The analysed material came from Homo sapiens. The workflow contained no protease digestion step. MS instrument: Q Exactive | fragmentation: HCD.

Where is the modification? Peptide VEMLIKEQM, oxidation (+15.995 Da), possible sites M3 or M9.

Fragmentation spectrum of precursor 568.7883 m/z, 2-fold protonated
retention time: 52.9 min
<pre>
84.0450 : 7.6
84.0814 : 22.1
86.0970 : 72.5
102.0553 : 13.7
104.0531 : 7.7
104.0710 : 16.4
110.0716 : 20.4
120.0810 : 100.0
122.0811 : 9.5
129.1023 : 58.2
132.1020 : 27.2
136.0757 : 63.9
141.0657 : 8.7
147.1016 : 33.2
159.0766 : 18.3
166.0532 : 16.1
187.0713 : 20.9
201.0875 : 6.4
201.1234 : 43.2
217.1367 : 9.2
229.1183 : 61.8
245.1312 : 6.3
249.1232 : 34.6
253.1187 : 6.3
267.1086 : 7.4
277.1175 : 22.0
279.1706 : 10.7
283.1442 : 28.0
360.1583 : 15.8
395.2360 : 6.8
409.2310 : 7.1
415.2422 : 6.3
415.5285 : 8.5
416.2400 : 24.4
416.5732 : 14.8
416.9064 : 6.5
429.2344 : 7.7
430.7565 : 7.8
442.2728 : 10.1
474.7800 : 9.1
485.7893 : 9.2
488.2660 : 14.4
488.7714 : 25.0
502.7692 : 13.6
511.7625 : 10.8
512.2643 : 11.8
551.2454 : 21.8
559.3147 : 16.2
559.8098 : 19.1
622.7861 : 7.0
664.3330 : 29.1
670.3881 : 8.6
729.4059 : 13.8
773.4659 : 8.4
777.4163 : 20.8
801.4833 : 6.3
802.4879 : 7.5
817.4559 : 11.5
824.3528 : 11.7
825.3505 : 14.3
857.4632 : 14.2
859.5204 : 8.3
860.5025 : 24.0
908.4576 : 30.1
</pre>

Compatible with y4 at 551.2454, y5 at 664.3330 and y6 at 777.4163: M9. Not compatible: M3. Site assignment: M9 (VEMLIKEQM[Oxidation]).

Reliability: confident, 99%
Labelled peaks: L/I immonium 86.0970, b2 229.1183, a2 201.1234, y7 908.4576, y5 664.3330, K-NH3 immonium 84.0814, y4 551.2454, y6 777.4163, y1 166.0532, b3 360.1583, E immonium 102.0553, M immonium 104.0531, E-H2O immonium 84.0450